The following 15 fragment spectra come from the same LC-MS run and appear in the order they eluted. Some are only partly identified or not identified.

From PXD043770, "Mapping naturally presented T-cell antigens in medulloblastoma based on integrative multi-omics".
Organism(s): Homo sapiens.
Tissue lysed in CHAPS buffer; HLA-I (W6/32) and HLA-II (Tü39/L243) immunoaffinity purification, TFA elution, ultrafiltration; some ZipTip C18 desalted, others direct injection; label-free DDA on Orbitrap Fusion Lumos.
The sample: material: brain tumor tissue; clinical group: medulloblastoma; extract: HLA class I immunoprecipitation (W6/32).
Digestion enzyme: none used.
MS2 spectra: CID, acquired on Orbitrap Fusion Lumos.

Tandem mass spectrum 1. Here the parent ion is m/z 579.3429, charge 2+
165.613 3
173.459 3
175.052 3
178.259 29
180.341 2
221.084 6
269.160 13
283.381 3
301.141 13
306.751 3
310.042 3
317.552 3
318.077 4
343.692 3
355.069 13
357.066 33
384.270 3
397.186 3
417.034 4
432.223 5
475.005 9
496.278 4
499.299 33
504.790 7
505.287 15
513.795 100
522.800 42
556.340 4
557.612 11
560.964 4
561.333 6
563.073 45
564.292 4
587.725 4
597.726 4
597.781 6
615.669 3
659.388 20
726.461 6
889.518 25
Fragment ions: 269.160 -> y(2), 384.270 -> b(3), 432.223 -> y(3), 499.299 -> b(4), 504.790 -> b(8)-H2O²⁺, 505.287 -> b(8)-NH3²⁺, 513.795 -> b(8)²⁺, 659.388 -> y(5), 726.461 -> b(6), 889.518 -> b(7)
Best match: RVKDKVYHL [confident]
Backbone bonds with an ion: 5 of 8; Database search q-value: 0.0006; Stretches of unproven order: R1-K3, K5-V6

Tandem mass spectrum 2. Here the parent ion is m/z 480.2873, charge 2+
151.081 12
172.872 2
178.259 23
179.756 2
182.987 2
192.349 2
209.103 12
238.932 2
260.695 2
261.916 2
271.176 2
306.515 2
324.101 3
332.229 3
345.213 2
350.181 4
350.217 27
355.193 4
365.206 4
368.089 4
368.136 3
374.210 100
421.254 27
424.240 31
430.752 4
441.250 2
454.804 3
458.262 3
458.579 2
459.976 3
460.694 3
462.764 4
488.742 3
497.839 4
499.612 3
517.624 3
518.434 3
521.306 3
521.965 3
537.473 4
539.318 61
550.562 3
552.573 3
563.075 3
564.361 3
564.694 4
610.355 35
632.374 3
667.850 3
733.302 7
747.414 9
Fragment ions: 209.103 -> int HA, 345.213 -> y(3), 350.217 -> b(3), 365.206 -> y(7)-H2O²⁺, 374.210 -> y(7)²⁺, 421.254 -> b(4), 430.752 -> y(8)²⁺, 521.306 -> y(5)-H2O, 539.318 -> y(5), 610.355 -> y(6), 747.414 -> y(7)
Best match: VLHAPPPTK [fairly confident]
Backbone bonds with an ion: 5 of 8; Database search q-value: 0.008; Stretches of unproven order: P7-K9

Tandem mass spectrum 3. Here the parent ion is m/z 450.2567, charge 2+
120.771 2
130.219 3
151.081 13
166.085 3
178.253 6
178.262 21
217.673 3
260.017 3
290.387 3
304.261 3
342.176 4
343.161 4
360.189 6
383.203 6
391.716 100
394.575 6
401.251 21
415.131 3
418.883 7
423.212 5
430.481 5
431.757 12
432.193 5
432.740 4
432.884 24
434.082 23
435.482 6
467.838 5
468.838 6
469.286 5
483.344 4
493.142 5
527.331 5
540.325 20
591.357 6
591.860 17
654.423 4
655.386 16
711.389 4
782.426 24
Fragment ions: 342.176 -> y(4)-H2O, 343.161 -> y(4)-NH3, 360.189 -> y(4), 383.203 -> b(8)-NH3²⁺, 391.716 -> b(8)²⁺, 469.286 -> b(4), 540.325 -> b(5), 711.389 -> b(7), 782.426 -> b(8)
Best match: RLQAAGNAV [confident]
Backbone bonds with an ion: 4 of 8; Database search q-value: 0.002; Stretches of unproven order: R1-A4, G6-N7

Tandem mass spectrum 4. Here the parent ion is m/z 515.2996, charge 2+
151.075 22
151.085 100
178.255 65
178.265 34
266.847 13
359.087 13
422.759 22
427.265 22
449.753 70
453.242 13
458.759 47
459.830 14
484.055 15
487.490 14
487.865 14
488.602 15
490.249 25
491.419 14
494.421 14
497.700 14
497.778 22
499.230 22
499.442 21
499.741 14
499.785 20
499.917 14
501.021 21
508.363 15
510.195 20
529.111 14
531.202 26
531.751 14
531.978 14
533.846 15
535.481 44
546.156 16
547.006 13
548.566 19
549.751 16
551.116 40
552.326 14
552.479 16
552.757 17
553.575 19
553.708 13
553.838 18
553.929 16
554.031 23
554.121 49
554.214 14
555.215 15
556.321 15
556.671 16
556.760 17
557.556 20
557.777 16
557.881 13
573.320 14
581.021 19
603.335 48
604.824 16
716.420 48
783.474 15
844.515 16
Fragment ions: 422.759 -> y(7)²⁺, 427.265 -> b(4), 449.753 -> b(8)²⁺, 490.249 -> y(4), 603.335 -> y(5), 716.420 -> y(6), 783.474 -> b(7), 844.515 -> y(7)
Best match: GQKIIKDDI [confident]
Backbone bonds with an ion: 6 of 8; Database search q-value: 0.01; Stretches of unproven order: G1-Q2, K6-D7

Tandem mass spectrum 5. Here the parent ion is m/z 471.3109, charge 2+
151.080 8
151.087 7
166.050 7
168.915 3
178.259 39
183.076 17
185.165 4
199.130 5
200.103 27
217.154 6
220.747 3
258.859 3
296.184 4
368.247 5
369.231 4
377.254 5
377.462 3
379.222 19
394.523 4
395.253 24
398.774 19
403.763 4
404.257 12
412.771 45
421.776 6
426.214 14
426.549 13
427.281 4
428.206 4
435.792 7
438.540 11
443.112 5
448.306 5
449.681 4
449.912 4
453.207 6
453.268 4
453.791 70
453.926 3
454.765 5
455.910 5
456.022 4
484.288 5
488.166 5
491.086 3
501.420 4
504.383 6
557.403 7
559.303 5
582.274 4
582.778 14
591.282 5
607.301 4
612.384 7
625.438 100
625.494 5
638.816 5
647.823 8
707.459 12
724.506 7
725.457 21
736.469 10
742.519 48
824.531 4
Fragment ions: 183.076 -> b(2)-NH3, 200.103 -> b(2), 217.154 -> y(2), 403.763 -> b(8)-H2O²⁺, 404.257 -> b(8)-NH3²⁺, 412.771 -> b(8)²⁺, 427.281 -> y(8)-NH3²⁺, 435.792 -> y(8)²⁺, 484.288 -> b(5), 557.403 -> y(5), 612.384 -> b(6), 707.459 -> b(7)-H2O, 742.519 -> y(7), 824.531 -> b(8)
Best match: AQGKVKLVV [confident]
Backbone bonds with an ion: 7 of 8; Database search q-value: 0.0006; Stretches of unproven order: G3-K4

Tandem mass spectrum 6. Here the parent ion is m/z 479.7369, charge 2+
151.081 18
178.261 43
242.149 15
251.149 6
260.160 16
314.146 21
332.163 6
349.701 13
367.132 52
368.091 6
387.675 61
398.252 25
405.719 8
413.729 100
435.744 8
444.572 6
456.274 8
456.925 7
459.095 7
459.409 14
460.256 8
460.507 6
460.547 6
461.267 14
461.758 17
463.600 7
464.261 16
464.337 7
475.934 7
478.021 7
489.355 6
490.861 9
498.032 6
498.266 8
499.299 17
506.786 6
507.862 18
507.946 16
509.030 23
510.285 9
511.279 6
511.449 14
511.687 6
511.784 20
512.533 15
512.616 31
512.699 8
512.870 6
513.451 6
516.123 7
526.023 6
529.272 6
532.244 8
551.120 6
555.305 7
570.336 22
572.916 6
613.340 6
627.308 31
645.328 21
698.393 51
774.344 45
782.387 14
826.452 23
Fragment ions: 314.146 -> y(3), 332.163 -> b(3), 387.675 -> y(7)²⁺, 498.266 -> y(5), 532.244 -> b(5), 627.308 -> y(6), 645.328 -> b(6), 774.344 -> y(7), 782.387 -> b(7)
Best match: ALM[Oxidation]EAIHSA [confident]
Backbone bonds with an ion: 6 of 8; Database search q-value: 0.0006; Stretches of unproven order: A1-L2, S8-A9

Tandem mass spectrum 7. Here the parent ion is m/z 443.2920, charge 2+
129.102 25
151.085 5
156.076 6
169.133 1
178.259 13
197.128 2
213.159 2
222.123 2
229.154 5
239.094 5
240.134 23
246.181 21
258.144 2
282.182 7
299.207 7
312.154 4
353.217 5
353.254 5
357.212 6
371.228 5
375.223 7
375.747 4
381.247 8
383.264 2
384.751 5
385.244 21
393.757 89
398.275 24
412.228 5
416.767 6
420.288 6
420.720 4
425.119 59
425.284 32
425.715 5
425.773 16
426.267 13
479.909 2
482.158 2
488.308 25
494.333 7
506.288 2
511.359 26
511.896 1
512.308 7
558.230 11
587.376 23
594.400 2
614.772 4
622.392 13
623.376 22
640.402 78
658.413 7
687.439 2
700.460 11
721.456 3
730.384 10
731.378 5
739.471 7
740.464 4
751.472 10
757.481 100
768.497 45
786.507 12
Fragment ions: 213.159 -> int IV, 229.154 -> y(2)-NH3, 240.134 -> int EK-H2O, 246.181 -> y(2), 258.144 -> int EK, 282.182 -> b(3)-NH3, 299.207 -> b(3), 353.217 -> int LEK-H2O, 357.212 -> y(3)-H2O, 371.228 -> int LEK, 375.223 -> y(3), 375.747 -> b(7)-H2O²⁺, 381.247 -> b(4)-NH3, 383.264 -> int GIVL, 384.751 -> b(7)²⁺, 398.275 -> b(4), 488.308 -> y(4), 494.333 -> b(5)-NH3, 511.359 -> b(5), 587.376 -> y(5), 622.392 -> b(6)-H2O, 623.376 -> b(6)-NH3, 640.402 -> b(6), 700.460 -> y(6), 739.471 -> y(7)-H2O, 751.472 -> b(7)-NH3, 757.481 -> y(7), 768.497 -> b(7)
Best match: KGIVLEKV [confident]
Backbone bonds with an ion: 7 of 7; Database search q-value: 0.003; Stretches of unproven order: none

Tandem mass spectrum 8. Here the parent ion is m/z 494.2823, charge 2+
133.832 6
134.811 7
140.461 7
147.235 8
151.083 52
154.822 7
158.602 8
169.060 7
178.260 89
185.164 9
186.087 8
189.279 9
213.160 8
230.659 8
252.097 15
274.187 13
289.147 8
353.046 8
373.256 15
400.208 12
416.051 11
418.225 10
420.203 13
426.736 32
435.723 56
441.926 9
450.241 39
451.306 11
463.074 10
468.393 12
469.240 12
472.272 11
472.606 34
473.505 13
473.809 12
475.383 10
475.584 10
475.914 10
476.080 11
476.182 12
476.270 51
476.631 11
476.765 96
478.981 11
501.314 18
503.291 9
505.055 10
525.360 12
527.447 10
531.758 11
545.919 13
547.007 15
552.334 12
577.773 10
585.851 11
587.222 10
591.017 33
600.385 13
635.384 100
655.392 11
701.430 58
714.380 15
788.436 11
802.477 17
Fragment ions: 169.060 -> b(2)-NH3, 186.087 -> b(2), 274.187 -> y(2), 373.256 -> y(3), 426.736 -> b(8)-H2O²⁺, 469.240 -> b(5)-H2O, 501.314 -> y(4), 600.385 -> y(5), 701.430 -> y(6), 714.380 -> b(7), 802.477 -> y(7)
Best match: GQTTVQVRV [confident]
Backbone bonds with an ion: 6 of 8; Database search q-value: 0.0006; Stretches of unproven order: G1-Q2, R8-V9

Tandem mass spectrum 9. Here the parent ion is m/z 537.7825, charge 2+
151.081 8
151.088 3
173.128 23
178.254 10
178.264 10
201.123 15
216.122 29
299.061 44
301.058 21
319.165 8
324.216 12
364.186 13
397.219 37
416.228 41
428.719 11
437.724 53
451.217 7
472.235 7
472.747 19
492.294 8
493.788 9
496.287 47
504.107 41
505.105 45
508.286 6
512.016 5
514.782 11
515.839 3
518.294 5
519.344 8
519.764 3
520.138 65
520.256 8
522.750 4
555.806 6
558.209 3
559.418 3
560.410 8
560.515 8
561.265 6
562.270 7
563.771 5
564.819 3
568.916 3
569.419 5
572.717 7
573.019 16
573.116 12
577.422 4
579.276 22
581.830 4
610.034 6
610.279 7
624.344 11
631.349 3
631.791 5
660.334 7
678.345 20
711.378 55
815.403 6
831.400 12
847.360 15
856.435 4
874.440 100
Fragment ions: 173.128 -> a(2), 201.123 -> b(2), 364.186 -> b(3), 397.219 -> y(3), 428.719 -> y(7)-H2O²⁺, 437.724 -> y(7)²⁺, 451.217 -> b(4), 472.235 -> b(8)²⁺, 496.287 -> y(4), 561.265 -> b(5)-H2O, 579.276 -> b(5), 624.344 -> y(5), 660.334 -> b(6)-H2O, 678.345 -> b(6), 711.378 -> y(6), 815.403 -> b(7), 856.435 -> y(7)-H2O, 874.440 -> y(7)
Best match: SLYSQVHQI [confident]
Backbone bonds with an ion: 7 of 8; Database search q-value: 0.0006; Stretches of unproven order: S1-L2

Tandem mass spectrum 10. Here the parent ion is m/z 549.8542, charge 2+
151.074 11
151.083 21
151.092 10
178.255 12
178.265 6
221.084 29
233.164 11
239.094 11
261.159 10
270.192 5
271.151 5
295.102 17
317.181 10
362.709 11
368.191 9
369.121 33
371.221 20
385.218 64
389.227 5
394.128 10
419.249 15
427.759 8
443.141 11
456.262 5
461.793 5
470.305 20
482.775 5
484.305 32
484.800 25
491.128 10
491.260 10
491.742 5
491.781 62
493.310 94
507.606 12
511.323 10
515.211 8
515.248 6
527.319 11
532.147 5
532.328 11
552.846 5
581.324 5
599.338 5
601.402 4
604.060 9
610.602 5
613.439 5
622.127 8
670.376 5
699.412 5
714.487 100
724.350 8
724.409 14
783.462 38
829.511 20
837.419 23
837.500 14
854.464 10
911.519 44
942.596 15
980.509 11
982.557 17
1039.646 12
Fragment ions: 270.192 -> b(2), 362.709 -> b(6)-NH3²⁺, 368.191 -> b(3)-NH3, 371.221 -> b(6)²⁺, 385.218 -> b(3), 419.249 -> b(7)-NH3²⁺, 427.759 -> b(7)²⁺, 470.305 -> int TVRL, 484.305 -> b(8)²⁺, 613.439 -> y(5), 714.487 -> y(6), 724.409 -> b(6)-NH3, 829.511 -> y(7), 837.500 -> b(7)-NH3, 942.596 -> y(8)
Best match: RLDTVRLLL [confident]
Backbone bonds with an ion: 7 of 8; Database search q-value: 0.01; Stretches of unproven order: V5-R6

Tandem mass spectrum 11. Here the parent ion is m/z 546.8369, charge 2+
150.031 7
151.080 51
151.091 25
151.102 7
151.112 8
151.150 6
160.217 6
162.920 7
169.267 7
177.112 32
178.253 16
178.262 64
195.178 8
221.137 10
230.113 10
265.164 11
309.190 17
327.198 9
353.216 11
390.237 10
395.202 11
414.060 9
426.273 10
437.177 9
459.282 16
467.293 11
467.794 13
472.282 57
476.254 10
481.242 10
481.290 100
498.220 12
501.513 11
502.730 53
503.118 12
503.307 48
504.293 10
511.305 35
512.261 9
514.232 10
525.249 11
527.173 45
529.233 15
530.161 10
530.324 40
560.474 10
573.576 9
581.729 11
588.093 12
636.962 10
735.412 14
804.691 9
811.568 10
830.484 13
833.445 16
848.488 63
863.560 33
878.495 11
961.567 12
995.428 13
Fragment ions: 230.113 -> b(2), 390.237 -> int LYL, 472.282 -> b(8)-H2O²⁺, 481.290 -> b(8)²⁺, 735.412 -> b(6), 830.484 -> b(7)-H2O, 848.488 -> b(7), 863.560 -> y(7), 961.567 -> b(8)
Best match: TQTKLYLIL [fairly confident]
Backbone bonds with an ion: 4 of 8; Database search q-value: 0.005; Stretches of unproven order: T1-Q2, T3-Y6

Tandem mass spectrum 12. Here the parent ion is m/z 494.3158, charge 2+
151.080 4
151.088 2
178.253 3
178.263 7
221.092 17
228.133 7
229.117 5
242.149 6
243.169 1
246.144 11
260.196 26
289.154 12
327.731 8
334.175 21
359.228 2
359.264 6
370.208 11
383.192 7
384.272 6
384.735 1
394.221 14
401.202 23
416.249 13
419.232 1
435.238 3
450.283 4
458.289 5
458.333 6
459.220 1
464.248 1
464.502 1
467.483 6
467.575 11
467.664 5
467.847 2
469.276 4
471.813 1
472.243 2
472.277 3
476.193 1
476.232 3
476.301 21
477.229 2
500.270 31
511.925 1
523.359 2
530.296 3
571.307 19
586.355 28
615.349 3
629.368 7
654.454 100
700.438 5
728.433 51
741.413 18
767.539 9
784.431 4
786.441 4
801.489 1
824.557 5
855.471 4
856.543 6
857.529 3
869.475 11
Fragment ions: 221.092 -> b(2), 243.169 -> y(2)-NH3, 260.196 -> y(2), 327.731 -> y(6)²⁺, 334.175 -> b(3), 359.264 -> y(3), 384.272 -> y(7)²⁺, 458.333 -> y(4), 523.359 -> int PVVVK, 530.296 -> b(5), 629.368 -> b(6), 654.454 -> y(6), 700.438 -> a(7), 728.433 -> b(7), 767.539 -> y(7), 824.557 -> y(8)
Best match: YGLPVVVKL [confident]
Backbone bonds with an ion: 6 of 8; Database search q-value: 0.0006; Stretches of unproven order: P4-V5, K8-L9
Likely co-fragmented peptide: SLAEVAGLQV [z=2] - 246.144 -> y(2), 359.228 -> y(3), 401.202 -> b(4), 416.249 -> y(4), 500.270 -> b(5), 571.307 -> b(6), 586.355 -> y(6), 741.413 -> b(8), 869.475 -> b(9)

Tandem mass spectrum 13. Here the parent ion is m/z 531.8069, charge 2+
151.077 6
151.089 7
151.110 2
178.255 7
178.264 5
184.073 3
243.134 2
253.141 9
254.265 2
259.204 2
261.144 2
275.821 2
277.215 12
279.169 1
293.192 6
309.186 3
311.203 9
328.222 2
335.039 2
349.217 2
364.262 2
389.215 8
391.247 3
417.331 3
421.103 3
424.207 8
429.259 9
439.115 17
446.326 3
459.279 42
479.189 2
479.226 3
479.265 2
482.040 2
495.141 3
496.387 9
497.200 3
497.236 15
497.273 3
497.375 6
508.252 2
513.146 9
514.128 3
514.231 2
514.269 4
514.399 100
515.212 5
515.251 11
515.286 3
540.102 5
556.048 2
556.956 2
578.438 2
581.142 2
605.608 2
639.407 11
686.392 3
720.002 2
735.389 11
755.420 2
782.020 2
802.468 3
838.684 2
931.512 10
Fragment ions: 243.134 -> y(2)-H2O, 261.144 -> y(2), 328.222 -> b(3), 424.207 -> y(3), 639.407 -> b(6), 735.389 -> y(6), 802.468 -> b(7), 931.512 -> b(8)
Best match: TLLPTLYEI [fairly confident]
Backbone bonds with an ion: 4 of 8; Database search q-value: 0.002; Stretches of unproven order: T1-L3, P4-L6

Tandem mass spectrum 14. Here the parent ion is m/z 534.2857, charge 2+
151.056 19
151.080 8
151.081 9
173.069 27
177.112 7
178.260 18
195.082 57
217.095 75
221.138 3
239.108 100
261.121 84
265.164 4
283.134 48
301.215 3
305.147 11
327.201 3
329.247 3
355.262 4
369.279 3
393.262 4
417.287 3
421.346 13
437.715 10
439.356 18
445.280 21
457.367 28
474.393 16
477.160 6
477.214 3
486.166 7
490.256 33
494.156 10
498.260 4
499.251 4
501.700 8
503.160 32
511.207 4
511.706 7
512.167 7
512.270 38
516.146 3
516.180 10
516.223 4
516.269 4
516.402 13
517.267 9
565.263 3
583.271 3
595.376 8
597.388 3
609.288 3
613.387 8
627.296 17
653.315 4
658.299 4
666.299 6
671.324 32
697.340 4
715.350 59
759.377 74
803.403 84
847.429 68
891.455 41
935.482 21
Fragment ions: nothing assigned
Best match: unassigned

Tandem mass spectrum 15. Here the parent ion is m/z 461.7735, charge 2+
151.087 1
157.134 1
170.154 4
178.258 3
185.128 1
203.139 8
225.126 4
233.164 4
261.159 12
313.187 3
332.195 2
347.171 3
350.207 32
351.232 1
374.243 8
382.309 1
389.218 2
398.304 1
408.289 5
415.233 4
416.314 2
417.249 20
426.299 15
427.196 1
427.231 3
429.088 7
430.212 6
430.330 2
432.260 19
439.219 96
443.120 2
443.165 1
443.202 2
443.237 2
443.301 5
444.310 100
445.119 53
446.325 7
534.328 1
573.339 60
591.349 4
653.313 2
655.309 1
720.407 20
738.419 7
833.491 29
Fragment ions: 157.134 -> a(2), 185.128 -> b(2), 203.139 -> y(2), 332.195 -> b(3), 350.207 -> y(3), 374.243 -> int LFL, 389.218 -> b(4), 534.328 -> y(5), 573.339 -> b(6), 591.349 -> y(6), 720.407 -> b(7), 738.419 -> y(7), 833.491 -> b(8)
Best match: ALFGALFLA [confident]
Backbone bonds with an ion: 6 of 8; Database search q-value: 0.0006; Stretches of unproven order: A1-L2, A5-L6